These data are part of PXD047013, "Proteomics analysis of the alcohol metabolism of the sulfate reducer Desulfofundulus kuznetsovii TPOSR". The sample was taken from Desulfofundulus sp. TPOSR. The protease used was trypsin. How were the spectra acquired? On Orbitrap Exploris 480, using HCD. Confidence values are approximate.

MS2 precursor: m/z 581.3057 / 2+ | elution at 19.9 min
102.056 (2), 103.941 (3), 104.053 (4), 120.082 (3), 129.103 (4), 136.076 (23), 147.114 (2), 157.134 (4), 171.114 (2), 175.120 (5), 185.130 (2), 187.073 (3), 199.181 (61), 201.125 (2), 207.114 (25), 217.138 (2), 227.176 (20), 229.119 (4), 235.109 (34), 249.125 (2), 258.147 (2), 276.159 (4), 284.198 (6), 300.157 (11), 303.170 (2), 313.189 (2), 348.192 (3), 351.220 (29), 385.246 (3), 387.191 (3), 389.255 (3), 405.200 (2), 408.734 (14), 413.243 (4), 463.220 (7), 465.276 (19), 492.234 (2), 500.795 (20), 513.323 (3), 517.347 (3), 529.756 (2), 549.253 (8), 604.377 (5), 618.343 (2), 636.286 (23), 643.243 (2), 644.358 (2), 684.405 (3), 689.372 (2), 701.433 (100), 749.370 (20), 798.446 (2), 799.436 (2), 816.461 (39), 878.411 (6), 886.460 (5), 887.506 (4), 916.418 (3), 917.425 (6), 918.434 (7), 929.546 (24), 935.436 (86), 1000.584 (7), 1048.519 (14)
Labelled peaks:
147.114 y1+
276.159 y2+
405.200 y3+
492.234 y4+
549.253 y5+
636.286 y6+
749.370 y7+
878.411 y8+
935.436 y9+
1048.519 y10+
227.176 b2+
284.198 b3+
413.243 b4+
886.460 b9+
129.103 y1-H2O+
258.147 y2-H2O+
387.191 y3-H2O+
917.425 y9-H2O+
199.181 a2+
385.246 a4+
300.157 int(LGE)
102.056 imm E
918.434 y9-H2O+ M+1
Peptide matches:
1) LLGELSGSEEK (confidence 99%)
Formula: C49H84N12O20
Theoretical neutral mass: 1160.5925 Da
Matched intensity: 42%
Backbone bonds with an ion: 10 of 10
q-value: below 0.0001
Neutral mass: 1160.597 Da
Residues whose order the peaks leave open: none